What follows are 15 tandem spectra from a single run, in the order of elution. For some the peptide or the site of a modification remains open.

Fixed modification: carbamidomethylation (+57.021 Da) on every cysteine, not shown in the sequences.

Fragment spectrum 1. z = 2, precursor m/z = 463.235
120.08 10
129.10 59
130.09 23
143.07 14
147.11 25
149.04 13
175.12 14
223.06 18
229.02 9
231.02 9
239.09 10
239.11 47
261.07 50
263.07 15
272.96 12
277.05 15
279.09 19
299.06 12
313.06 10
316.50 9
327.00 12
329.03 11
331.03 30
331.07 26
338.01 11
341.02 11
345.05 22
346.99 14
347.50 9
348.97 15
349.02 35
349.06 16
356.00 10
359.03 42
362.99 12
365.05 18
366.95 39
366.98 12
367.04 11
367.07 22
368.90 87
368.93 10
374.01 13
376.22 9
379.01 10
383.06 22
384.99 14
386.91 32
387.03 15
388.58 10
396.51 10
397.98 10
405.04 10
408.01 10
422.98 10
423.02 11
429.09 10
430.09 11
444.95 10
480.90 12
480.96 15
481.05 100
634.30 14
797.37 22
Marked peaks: 147.11 (y1 +K); 376.22 (y3 +TQ); 634.30 (y5 +EE); 797.37 (y6 +Y); 129.10 (y1-H2O); 130.09 (y1-NH3)
Best hit: KYEETQK
Confidence: 0.90
Other possibilities: none close

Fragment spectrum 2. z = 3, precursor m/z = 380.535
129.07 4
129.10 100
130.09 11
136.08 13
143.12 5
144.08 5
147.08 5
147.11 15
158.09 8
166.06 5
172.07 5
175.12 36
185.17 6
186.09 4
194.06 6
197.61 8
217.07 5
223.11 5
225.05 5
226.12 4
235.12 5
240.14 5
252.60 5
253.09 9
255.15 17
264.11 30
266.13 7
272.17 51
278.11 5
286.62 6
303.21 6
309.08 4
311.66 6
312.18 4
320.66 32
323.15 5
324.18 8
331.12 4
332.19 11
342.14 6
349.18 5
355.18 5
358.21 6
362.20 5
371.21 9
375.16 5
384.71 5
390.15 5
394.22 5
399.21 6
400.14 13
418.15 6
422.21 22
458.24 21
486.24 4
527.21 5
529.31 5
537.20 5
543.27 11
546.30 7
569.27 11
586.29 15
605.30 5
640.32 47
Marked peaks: 175.12 (y1 +R); 312.18 (y2 +H); 399.21 (y3 +S); 486.24 (y4 +S); 543.27 (y5 +G); 640.32 (y6 +P); 320.66 (y6²⁺); 384.71 (y7²⁺ +K); 172.07 (b2 +NG); 158.09 (y1-NH3); 311.66 (y6-H2O²⁺); 144.08 (a2)
Best hit: NGSLKPGSSHR
Confidence: 0.99
Other possibilities: none close

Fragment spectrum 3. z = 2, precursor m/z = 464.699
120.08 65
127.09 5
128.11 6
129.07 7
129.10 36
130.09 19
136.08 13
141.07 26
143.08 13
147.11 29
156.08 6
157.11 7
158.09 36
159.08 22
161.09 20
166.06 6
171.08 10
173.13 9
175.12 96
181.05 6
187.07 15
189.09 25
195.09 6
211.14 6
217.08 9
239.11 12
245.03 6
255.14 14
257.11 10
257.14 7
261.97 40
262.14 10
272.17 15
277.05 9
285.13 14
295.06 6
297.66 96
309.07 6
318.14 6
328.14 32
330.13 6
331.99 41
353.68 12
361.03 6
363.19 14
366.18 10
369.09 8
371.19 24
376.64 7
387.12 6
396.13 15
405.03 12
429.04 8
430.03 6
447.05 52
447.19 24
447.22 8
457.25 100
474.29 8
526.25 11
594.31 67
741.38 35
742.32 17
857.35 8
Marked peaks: 147.11 (y1 +K); 262.14 (y2 +D); 363.19 (y3 +T); 526.25 (y4 +Y); 857.35 (y7 +DSE); 187.07 (b2 +AD); 129.10 (y1-H2O); 130.09 (y1-NH3); 159.08 (a2); 136.08 (imm Y)
Best hit: ADSEYTDK
Confidence: 0.90
Other possibilities: none close

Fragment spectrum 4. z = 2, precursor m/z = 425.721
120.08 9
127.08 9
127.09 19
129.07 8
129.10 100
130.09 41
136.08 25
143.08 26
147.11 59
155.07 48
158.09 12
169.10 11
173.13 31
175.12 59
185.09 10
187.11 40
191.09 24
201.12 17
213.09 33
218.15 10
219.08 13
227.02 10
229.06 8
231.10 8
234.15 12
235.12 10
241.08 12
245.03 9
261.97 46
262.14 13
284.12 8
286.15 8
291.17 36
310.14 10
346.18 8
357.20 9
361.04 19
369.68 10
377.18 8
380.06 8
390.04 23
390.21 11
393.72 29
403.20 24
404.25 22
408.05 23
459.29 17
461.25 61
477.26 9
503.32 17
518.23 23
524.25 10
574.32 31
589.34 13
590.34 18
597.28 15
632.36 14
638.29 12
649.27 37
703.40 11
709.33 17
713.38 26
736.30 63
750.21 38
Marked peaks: 147.11 (y1 +K); 234.15 (y2 +S); 291.17 (y3 +G); 404.25 (y4 +I); 503.32 (y5 +V); 632.36 (y6 +E); 703.40 (y7 +A); 219.08 (b2 +M[+15.9949]A); 129.10 (y1-H2O); 130.09 (y1-NH3); 284.12 (b3-CH4SO); 191.09 (a2); 393.72 (precursor-CH4SO²⁺)
Best hit: M[+15.9949]AEVIGSK
Confidence: 0.99
Other possibilities: none close

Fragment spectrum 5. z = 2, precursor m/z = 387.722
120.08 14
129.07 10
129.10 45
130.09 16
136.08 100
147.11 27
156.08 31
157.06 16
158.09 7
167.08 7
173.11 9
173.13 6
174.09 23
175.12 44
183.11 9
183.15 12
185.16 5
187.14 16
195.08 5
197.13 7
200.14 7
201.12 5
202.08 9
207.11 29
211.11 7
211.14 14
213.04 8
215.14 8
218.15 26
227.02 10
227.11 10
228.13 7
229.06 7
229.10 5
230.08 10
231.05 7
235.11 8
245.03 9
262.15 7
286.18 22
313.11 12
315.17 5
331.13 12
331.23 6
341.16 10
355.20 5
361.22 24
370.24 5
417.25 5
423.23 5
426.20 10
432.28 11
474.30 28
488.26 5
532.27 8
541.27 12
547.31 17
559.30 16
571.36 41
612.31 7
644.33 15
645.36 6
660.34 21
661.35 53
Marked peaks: 147.11 (y1 +K); 218.15 (y2 +A); 331.23 (y3 +I); 432.28 (y4 +T); 547.31 (y5 +D); 661.35 (y6 +N); 228.13 (b2 +IN); 129.10 (y1-H2O); 130.09 (y1-NH3); 201.12 (y2-NH3); 644.33 (y6-NH3); 211.11 (b2-NH3); 426.20 (b4-H2O); 200.14 (a2); 315.17 (a3); 313.11 (internal NDT-H2O); 331.13 (internal NDT)
Best hit: INDTIAK
Confidence: 0.99
Other possibilities: none close

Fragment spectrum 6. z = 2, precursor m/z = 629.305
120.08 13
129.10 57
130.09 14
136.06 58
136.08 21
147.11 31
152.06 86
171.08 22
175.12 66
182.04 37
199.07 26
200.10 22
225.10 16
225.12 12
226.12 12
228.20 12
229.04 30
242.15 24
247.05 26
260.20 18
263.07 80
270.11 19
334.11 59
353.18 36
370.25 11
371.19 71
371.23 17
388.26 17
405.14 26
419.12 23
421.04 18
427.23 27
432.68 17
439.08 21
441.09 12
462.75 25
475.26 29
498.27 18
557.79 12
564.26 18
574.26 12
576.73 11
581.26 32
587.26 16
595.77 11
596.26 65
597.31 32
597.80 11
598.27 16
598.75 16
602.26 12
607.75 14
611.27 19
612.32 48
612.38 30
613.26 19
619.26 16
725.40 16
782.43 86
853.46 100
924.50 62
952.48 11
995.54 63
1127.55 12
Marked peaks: 175.12 (y1 +R); 475.26 (y4 +SNV); 612.32 (y5 +H); 725.40 (y6 +L); 782.43 (y7 +G); 853.46 (y8 +A); 427.23 (y8²⁺); 924.50 (y9 +A); 462.75 (y9²⁺); 995.54 (y10 +A); 498.27 (y10²⁺); 263.07 (b2 +DM[+15.9949]); 334.11 (b3 +A); 405.14 (b4 +A); 199.07 (b2-CH4SO); 270.11 (b3-CH4SO); 200.10 (internal AAG); 242.15 (internal AGL)
Best hit: DM[+15.9949]AAAGLHSNVR
Confidence: 0.99
Other possibilities: none close

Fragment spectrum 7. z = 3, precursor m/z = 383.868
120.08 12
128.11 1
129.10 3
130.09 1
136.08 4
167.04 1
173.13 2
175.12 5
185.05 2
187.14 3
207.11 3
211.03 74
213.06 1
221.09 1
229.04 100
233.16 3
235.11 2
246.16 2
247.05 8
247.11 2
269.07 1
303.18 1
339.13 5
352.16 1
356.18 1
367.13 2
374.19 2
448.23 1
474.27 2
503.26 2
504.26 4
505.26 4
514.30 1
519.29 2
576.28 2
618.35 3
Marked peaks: 175.12 (y1 +R); 448.23 (y3 +WS); 576.28 (y4 +Q); 374.19 (b3 +HVH); 356.18 (b3-H2O)
Best hit: HVHSIQWSR
Confidence: 0.90
Other possibilities: none close

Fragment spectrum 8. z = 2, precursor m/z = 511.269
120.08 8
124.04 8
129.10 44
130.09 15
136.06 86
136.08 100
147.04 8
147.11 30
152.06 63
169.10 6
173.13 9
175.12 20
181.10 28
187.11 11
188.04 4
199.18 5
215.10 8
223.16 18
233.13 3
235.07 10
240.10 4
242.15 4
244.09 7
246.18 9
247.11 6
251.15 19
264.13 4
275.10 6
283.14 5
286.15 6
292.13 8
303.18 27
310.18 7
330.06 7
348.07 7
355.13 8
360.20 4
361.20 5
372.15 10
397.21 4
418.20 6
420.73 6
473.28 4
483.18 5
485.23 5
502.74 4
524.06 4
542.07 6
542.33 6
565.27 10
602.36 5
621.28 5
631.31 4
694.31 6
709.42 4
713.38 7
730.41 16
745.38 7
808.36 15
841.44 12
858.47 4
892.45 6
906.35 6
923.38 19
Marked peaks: 147.11 (y1 +K); 246.18 (y2 +V); 602.36 (y5 +DQI); 730.41 (y6 +Q); 858.47 (y7 +Q); 292.13 (b2 +YQ); 129.10 (y1-H2O); 130.09 (y1-NH3); 713.38 (y6-NH3); 841.44 (y7-NH3); 420.73 (y7-H2O²⁺); 275.10 (b2-NH3); 264.13 (a2); 372.15 (internal QQD); 485.23 (internal QDQI); 136.08 (imm Y)
Best hit: YQQDQIVK
Confidence: 0.70
Other possibilities: YQQDQLVK (0.30)
Leucine and isoleucine cannot be told apart here.
Probable second peptide in the scan: VDNEFDQR, 2+, precursor 511.73. Ions: 175.12 (y1); 215.10 (b2); 303.18 (y2); 418.20 (y3); 565.27 (y4); 694.31 (y5); 808.36 (y6); 923.38 (y7)

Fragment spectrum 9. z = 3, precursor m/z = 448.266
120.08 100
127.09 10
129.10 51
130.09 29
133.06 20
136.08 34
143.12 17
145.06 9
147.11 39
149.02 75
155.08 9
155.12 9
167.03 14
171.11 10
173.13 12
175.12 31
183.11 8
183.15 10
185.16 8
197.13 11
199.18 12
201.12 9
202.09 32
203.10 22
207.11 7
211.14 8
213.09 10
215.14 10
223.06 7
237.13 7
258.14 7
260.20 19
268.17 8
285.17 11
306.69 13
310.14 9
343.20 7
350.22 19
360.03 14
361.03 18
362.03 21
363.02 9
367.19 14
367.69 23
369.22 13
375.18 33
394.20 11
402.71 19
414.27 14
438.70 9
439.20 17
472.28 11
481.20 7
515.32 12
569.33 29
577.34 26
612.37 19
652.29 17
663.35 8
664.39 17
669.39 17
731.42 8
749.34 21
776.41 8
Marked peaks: 147.11 (y1 +K); 260.20 (y2 +I); 414.27 (y4 +GP); 515.32 (y5 +T); 612.37 (y6 +P); 306.69 (y6²⁺); 669.39 (y7 +G); 350.22 (b3 +LVH); 577.34 (b6 +VAG); 731.42 (b8 +PG); 129.10 (y1-H2O); 130.09 (y1-NH3); 185.16 (a2)
Best hit: LVHVAGPGPTGPIK
Confidence: 0.99
Other possibilities: none close

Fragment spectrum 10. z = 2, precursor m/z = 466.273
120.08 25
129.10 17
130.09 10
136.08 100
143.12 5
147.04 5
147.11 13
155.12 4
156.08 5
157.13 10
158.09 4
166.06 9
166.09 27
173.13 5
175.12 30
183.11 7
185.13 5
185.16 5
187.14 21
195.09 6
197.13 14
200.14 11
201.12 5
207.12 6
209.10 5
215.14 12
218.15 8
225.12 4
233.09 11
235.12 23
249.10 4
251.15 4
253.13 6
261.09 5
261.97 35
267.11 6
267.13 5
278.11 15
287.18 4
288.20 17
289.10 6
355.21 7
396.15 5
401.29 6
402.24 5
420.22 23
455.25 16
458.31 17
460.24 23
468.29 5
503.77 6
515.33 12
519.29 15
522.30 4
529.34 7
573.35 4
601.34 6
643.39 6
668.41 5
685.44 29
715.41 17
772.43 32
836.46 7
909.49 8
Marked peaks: 175.12 (y1 +R); 402.24 (y3 +IN); 515.33 (y4 +L); 685.44 (y6 +GI); 643.39 (b6); 158.09 (y1-NH3); 668.41 (y6-NH3); 183.11 (b2-CH4SO)
Best hit: VM[+15.9949]GILINR
Confidence: 0.90
Other possibilities: none close
Probable second peptide in the scan: YNIPHGPVVGSTR, 3+, precursor 466.25. Ions: 278.11 (b2); 420.22 (y4); 519.29 (y5); 715.41 (y7); 772.43 (y8); 909.49 (y9)

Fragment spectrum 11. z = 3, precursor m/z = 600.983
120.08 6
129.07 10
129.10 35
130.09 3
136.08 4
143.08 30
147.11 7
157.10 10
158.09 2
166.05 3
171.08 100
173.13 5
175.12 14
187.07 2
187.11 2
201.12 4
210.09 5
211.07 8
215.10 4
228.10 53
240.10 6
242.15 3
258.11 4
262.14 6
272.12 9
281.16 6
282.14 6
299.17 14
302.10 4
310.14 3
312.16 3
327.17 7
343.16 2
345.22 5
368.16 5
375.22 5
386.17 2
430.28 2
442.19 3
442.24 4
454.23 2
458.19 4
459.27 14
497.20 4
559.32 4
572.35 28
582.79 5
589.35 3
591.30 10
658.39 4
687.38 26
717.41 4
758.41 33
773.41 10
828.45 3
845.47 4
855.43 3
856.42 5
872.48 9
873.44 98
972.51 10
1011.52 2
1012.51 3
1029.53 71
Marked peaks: 147.11 (y1 +K); 262.14 (y2 +D); 375.22 (y3 +I); 589.35 (y5 +TI); 717.41 (y6 +Q); 845.47 (y7 +Q); 258.11 (b2 +EQ); 386.17 (b3 +Q); 129.10 (y1-H2O); 130.09 (y1-NH3); 828.45 (y7-NH3); 240.10 (b2-H2O); 368.16 (b3-H2O); 497.20 (b4-H2O)
Best hit: EQQEQLSLQQTIIDK
Confidence: 0.90
Other possibilities: none close
Probable second peptide in the scan: ESIVDVEGVVR, 2+, precursor 601.32. Ions: 175.12 (y1); 430.28 (y4); 559.32 (y5); 658.39 (y6); 773.41 (y7); 872.48 (y8)

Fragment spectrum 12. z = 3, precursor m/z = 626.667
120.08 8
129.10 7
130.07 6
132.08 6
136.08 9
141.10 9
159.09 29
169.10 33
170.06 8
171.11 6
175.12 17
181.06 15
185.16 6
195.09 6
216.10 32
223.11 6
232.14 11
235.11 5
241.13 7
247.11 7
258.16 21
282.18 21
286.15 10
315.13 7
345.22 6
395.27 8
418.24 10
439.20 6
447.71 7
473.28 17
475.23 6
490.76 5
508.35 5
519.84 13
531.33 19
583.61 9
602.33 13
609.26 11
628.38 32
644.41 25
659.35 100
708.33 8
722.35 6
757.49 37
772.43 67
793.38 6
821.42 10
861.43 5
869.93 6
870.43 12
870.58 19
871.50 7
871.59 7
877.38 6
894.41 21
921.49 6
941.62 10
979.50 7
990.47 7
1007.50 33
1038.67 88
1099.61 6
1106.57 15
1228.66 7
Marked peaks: 175.12 (y1 +R); 232.14 (y2 +G); 345.22 (y3 +I); 473.28 (y4 +Q); 602.33 (y5 +E); 659.35 (y6 +G); 772.43 (y7 +L); 871.50 (y8 +V); 1099.61 (y10 +DL); 1228.66 (y11 +E); 286.15 (b2 +WV); 894.41 (b7); 447.71 (b7²⁺); 1007.50 (b8 +L); 1106.57 (b9 +V); 877.38 (b7-NH3); 439.20 (b7-NH3²⁺); 990.47 (b8-NH3); 258.16 (a2); 979.50 (a8); 171.11 (internal LG); 315.13 (internal GEQ); 159.09 (imm W)
Best hit: WVLNHEDLVLGEQIGR
Confidence: 0.99
Other possibilities: none close
Probable second peptide in the scan: SQPAILLLTAAR, 2+, precursor 627.38. Ions: 216.10 (b2); 418.24 (y4); 531.33 (y5); 644.41 (y6); 757.49 (y7); 870.58 (y8); 941.62 (y9); 1038.67 (y10)

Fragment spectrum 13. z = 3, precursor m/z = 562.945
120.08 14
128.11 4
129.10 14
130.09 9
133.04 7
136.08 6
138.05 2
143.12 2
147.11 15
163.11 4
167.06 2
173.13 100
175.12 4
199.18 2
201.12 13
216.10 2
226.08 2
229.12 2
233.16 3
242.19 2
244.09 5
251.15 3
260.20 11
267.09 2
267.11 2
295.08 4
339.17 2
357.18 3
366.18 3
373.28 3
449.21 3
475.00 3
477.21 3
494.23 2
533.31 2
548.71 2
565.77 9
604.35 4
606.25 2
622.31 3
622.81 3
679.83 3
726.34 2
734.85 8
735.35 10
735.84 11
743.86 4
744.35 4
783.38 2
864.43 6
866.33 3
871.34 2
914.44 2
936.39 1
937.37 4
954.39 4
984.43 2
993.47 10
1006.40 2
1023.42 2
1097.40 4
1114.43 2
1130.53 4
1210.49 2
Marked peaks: 147.11 (y1 +K); 260.20 (y2 +L); 373.28 (y3 +I); 533.31 (y4 +C); 604.35 (y5 +A); 864.43 (y7 +EM); 993.47 (y8 +E); 1130.53 (y9 +H); 565.77 (y9²⁺); 622.31 (y10²⁺ +L); 679.83 (y11²⁺ +D); 743.86 (y12²⁺ +Q); 201.12 (b2 +SL); 129.10 (y1-H2O); 130.09 (y1-NH3); 242.19 (y2-H2O); 734.85 (y12-H2O²⁺); 735.35 (y12-NH3²⁺); 339.17 (b6-NH3²⁺); 173.13 (a2); 216.10 (internal QD-CO); 229.12 (internal DL); 244.09 (internal QD); 251.15 (internal LH); 267.11 (internal HE); 357.18 (internal LQD); 366.18 (internal DLH); 494.23 (internal QDLH); 133.04 (imm C(cam)); 622.81 (y10²⁺ isotope); 735.84 (y12-NH3²⁺ isotope); 744.35 (y12²⁺ isotope)
Best hit: SLQDLHEEMACILK
Confidence: 0.99
Other possibilities: none close

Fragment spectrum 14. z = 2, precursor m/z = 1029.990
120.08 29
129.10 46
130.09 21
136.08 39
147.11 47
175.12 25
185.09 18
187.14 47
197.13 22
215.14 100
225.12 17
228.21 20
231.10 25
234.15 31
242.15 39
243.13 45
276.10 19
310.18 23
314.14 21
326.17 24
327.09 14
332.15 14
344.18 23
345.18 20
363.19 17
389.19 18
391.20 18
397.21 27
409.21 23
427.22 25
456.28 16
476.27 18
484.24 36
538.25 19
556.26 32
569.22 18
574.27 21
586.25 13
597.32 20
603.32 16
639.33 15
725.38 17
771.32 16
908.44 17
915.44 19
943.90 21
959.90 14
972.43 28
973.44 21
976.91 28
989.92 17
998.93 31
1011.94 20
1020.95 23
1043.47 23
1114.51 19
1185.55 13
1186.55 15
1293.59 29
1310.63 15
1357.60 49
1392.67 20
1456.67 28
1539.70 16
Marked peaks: 147.11 (y1 +K); 234.15 (y2 +S); 363.19 (y3 +E); 476.27 (y4 +L); 639.33 (y5 +Y); 972.43 (y8 +GM[+15.9949]E); 1043.47 (y9 +A); 1114.51 (y10 +A); 1185.55 (y11 +A); 1357.60 (y13 +GD); 1456.67 (y14 +V); 215.14 (b2 +TL); 456.28 (b4 +LQ); 603.32 (b5 +M[+15.9949]); 129.10 (y1-H2O); 130.09 (y1-NH3); 345.18 (y3-H2O); 908.44 (y8-CH4SO); 1293.59 (y13-CH4SO); 1392.67 (y14-CH4SO); 1539.70 (y15-CH4SO); 197.13 (b2-H2O); 187.14 (a2); 276.10 (internal AGM[+15.9949]); 389.19 (internal LQM[+15.9949]); 136.08 (imm Y); 1186.55 (y11 isotope)
Best hit: TLLQM[+15.9949]VGDAAAGM[+15.9949]EYLESK
Confidence: 0.99
Other possibilities: none close

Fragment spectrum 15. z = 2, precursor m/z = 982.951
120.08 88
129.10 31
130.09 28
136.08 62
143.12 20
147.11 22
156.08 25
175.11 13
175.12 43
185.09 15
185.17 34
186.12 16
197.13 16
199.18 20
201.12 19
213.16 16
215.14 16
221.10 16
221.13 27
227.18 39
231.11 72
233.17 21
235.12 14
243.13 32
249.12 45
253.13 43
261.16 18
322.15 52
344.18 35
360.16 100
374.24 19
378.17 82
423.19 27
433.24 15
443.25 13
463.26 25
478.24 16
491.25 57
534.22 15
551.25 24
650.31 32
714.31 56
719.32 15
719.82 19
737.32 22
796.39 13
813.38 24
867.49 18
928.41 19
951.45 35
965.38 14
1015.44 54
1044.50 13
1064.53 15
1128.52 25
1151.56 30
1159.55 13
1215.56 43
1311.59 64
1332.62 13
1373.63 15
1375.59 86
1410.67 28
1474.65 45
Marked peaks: 147.11 (y1 +K); 423.19 (y3 +M[+15.9949]E); 551.25 (y4 +Q); 714.31 (y5 +Y); 813.38 (y6 +V); 928.41 (y7 +D); 1015.44 (y8 +S); 1128.52 (y9 +L); 1215.56 (y10 +S); 1375.59 (y11 +C); 1474.65 (y12 +V); 249.12 (b2 +FT); 378.17 (b3 +E); 491.25 (b4 +L); 129.10 (y1-H2O); 130.09 (y1-NH3); 534.22 (y4-NH3); 650.31 (y5-CH4SO); 951.45 (y8-CH4SO); 1064.53 (y9-CH4SO); 1151.56 (y10-CH4SO); 1311.59 (y11-CH4SO); 1410.67 (y12-CH4SO); 231.11 (b2-H2O); 360.16 (b3-H2O); 221.13 (a2); 463.26 (a4); 185.17 (internal LV-CO); 201.12 (internal SL); 213.16 (internal LV); 215.14 (internal EL-CO); 243.13 (internal EL); 344.18 (internal TEL); 443.25 (internal TELV); 120.08 (imm F); 136.08 (imm Y)
Best hit: FTELVCSLSDVYQM[+15.9949]EK
Confidence: 0.99
Other possibilities: none close

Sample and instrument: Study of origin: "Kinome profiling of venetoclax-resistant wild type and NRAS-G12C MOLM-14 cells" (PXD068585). The origin of the sample is Homo sapiens. The study asks how acute myeloid leukemia cells become resistant to venetoclax and gilteritinib, with RAS pathway stimulation as the suspected cause. Kinome profiling by multiplexed kinase inhibitor bead enrichment compared MOLM-14 cells with wild type or G12C-mutant NRAS, either treatment-naive or venetoclax resistant. The proteins were cleaved with trypsin. The instrument was Q Exactive HF, and the fragmentation method was HCD.